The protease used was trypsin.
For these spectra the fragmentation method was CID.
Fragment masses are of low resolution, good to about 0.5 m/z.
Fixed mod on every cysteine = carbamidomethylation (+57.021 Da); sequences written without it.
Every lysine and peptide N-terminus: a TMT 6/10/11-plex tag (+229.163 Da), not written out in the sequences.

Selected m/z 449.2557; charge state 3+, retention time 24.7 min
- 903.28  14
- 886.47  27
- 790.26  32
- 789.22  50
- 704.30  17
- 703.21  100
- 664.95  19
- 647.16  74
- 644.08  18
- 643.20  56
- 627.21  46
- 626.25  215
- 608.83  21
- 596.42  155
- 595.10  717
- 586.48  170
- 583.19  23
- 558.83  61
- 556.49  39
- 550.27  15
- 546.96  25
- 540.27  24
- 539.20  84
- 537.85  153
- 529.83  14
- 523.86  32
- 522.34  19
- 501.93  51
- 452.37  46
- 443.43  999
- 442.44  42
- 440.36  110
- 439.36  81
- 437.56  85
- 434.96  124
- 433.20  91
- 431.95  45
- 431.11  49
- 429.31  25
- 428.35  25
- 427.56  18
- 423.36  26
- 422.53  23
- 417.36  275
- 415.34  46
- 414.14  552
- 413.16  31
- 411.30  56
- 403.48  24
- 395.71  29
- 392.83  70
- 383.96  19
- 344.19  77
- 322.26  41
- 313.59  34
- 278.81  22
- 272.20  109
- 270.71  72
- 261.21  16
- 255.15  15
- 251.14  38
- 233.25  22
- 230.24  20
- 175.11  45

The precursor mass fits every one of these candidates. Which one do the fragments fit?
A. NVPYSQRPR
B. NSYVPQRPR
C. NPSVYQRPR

A: NVPYSQRPR.

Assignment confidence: 0.99
Peak assignments: 626.25: y5-NH3, 586.48: b8++, 537.85: b7++, 272.20: y2, 703.21: b4, 539.20: y4-NH3, 344.19: b1, 643.20: y5, 501.93: y8++, 627.21: y5-NH3 isotope, 452.37: y7++, 175.11: y1, 322.26: y5++, 556.49: y4, 428.35: y3, 278.81: y4++, 644.08: y5 isotope, 704.30: b4 isotope